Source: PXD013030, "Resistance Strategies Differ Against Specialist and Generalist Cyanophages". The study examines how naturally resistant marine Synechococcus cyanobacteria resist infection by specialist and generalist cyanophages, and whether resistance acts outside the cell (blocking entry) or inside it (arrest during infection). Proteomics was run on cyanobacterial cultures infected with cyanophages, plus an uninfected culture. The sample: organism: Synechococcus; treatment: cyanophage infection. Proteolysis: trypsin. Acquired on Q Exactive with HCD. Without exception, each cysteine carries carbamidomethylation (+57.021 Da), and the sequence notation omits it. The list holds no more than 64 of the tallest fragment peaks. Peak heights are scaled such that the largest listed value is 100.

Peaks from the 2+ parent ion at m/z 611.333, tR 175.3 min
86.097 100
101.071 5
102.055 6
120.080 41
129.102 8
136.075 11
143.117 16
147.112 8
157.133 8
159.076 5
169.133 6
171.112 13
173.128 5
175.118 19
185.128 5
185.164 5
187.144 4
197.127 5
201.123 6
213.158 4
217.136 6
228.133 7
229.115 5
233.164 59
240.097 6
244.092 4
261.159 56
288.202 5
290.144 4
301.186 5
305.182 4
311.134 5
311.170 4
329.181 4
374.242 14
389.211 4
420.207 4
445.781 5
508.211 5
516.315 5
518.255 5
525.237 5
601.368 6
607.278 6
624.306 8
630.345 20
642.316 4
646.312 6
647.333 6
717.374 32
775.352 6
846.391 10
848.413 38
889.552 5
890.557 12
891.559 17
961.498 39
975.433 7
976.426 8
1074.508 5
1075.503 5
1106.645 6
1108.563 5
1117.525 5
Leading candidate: LFLMSPIDSAK, probability 0.99
Modified residues: none | Molecular formula: C56H92N12O16S | Monoisotopic mass: 1220.6475 Da | Intensity explained: 59% | Cleavages seen: 8 of 10 | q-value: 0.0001
Fragment annotation:
- 86.10: imm. L/I
- 120.08: imm. F
- 129.10: y1-18
- 147.11: y1
- 159.08: SA internal
- 201.12: y2-17
- 229.12: ID internal
- 233.16: a2
- 261.16: b2
- 305.18: y3
- 374.24: b3
- 420.21: y4
- 630.35: y6
- 717.37: y7
- 848.41: y8
- 961.50: y9
- 1108.56: y10